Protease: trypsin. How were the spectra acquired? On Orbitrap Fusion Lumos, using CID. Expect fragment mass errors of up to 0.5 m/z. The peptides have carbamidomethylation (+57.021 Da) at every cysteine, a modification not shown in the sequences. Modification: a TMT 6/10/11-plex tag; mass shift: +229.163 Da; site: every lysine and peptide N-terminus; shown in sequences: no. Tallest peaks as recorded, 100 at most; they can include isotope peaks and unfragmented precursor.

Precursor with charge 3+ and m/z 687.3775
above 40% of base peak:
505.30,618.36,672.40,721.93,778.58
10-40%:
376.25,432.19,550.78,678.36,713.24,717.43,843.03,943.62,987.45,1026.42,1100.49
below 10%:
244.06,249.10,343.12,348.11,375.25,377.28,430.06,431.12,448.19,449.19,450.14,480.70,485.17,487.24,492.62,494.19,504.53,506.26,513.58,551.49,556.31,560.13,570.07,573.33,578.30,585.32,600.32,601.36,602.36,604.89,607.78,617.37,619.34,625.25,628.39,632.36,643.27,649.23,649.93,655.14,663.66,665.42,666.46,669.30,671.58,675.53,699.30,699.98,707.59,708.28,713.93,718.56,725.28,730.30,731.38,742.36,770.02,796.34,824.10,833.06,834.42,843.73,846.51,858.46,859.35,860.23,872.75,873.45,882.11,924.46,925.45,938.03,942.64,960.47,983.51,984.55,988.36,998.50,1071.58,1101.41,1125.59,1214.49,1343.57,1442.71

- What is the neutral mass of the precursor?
  Evaluating 3 × (m/z − 1.00728) gives 2059.111 Da.

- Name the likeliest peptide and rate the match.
  EEEIEQLNEVIEK - 0.99

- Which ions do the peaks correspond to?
  376.25 y1 | 505.30 y2 | 618.36 y3 | 717.43 y4 | 846.51 y5 | 960.47 y6 | 617.37 b3 | 730.30 b4 | 859.35 b5 | 987.45 b6 | 494.19 b6 2+ | 1100.49 b7 | 550.78 b7 2+ | 1214.49 b8 | 607.78 b8 2+ | 1343.57 b9 | 672.40 b9 2+ | 1442.71 b10 | 721.93 b10 2+ | 778.58 b11 2+ | 843.03 b12 2+ | 487.24 y2-H2O | 377.28 y1 isotope | 506.26 y2 isotope | 619.34 y3 isotope | 718.56 y4 isotope | 860.23 b5 isotope | 988.36 b6 isotope | 1101.41 b7 isotope

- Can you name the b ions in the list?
  b3, b4, b5, b6, b7, b8, b9, b10, b11 and b12.

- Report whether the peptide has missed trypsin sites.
  None were missed.